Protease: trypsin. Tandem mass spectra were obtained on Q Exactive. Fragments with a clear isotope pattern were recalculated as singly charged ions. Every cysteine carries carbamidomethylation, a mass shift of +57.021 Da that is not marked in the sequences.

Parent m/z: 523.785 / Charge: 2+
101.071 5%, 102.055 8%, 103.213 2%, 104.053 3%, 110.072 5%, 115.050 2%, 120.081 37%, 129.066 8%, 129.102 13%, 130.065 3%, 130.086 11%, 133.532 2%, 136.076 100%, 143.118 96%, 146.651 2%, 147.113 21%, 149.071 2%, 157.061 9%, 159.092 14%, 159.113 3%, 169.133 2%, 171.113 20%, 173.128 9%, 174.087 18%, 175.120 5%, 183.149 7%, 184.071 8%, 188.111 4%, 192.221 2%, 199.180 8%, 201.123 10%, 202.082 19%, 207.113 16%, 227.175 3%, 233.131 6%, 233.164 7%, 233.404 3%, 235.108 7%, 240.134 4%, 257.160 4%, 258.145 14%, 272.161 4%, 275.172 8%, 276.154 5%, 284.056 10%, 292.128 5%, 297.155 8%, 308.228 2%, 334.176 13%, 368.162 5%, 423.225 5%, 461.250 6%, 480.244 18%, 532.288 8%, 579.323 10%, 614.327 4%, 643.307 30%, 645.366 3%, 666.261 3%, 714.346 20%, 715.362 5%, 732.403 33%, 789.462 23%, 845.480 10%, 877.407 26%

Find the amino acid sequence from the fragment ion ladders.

In neutral form, the 2+ precursor at m/z 523.785 has a mass of 1045.555 Da.

Stepping through the y ions from the C-terminus, beginning from water plus a proton (19.018):
y1 147.113: +128.095 = K
y2 275.172: +128.059 = Q
y3 461.250: +186.078 = W
y4 532.288: +71.038 = A
y5 645.366: +113.078 = L/I
y6 732.403: +87.037 = S
y7 845.480: +113.077 = L/I
Gap from the last y ion to MH+: 201.08 = a gap that could be N + S

The steps fix [201.08]LSLAWQK, where a mass stands for residues that they leave open. Each L may be isoleucine.

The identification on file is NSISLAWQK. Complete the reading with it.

NS accounts for the 201.08 gap (calc. 201.075).
Peptide mass: 1045.556 Da (calculated).

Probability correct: 0.99
Peak labels:
| m/z | ion |
|---|---|
| 101.071 | imm. Q |
| 129.102 | y(1)-18 |
| 130.086 | y(1)-17 |
| 147.113 | y(1) |
| 159.092 | imm. W |
| 174.087 | a(2) |
| 184.071 | b(2)-18 |
| 202.082 | b(2) |
| 257.160 | y(2)-18 |
| 258.145 | y(2)-17 |
| 272.161 | internal SLA |
| 275.172 | y(2) |
| 297.155 | b(3)-18 |
| 461.250 | y(3) |
| 532.288 | y(4) |
| 645.366 | y(5) |
| 732.403 | y(6) |
| 845.480 | y(7) |